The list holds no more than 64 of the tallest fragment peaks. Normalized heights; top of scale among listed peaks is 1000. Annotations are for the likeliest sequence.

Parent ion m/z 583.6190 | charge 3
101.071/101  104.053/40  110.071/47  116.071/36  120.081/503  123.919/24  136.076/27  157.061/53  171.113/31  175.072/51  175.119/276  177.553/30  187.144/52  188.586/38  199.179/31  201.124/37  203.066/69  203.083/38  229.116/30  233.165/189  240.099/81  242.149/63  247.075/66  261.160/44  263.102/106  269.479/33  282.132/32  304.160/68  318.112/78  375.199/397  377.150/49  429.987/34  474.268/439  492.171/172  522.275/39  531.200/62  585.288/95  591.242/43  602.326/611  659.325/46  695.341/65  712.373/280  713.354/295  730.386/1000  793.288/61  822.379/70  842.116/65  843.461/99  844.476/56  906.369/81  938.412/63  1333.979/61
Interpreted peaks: y1 +R 175.12, y2 +E 304.16, y3 +A 375.20, y4 +V 474.27, y5 +Q 602.33, y6 +Q 730.39, y7 +I 843.46, b2 +SD 203.07, b5 +VND 531.20, b7 +FD 793.29, b8 +I 906.37, y5-NH3 585.29, y6-H2O 712.37, y6-NH3 713.35, a2 175.07, VA internal 171.11, DI-CO internal 201.12, DI internal 229.12, IQ internal 242.15, DF internal 263.10, NDFD internal 492.17, Imm-Q 101.07, Imm-F 120.08
Peptide candidates:
1. SDVNDFDIIQQVAER (almost certain)
Modifications: none
Molecular formula: C74H117N21O28
Calculated mass: 1747.8377 Da
Explained intensity: 76%
Backbone bonds with an ion: 10 of 14
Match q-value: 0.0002
Protein: MIP05510p (CG12973, Q9VP43)
Residues: 361-375
Taxon: Drosophila melanogaster
Neutral mass: 1747.835 Da
Residues the ladder does not order: S1-D2, V3-D5, F6-D7

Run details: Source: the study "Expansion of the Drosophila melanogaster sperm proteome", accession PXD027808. Species: Drosophila melanogaster. Proteomic analysis of sperm isolated from seminal vesicles of Drosophila melanogaster males to expand the sperm proteome. Sperm came from 7-day-old virgin and mated males, about 300 males pooled per replicate, with two biological replicates per condition planned. Sperm in LDS buffer with reducing agent, 1D SDS-PAGE, in-gel trypsin digestion; nano C18 EASY-spray column, 120 min acetonitrile gradient; Q Exactive, data-dependent Top 20 MS/MS. Sample conditions: strain: w1118; material: sperm from seminal vesicles; time: 7 days old; medium: cornmeal medium. Digestion protease: trypsin. Measured on Q Exactive.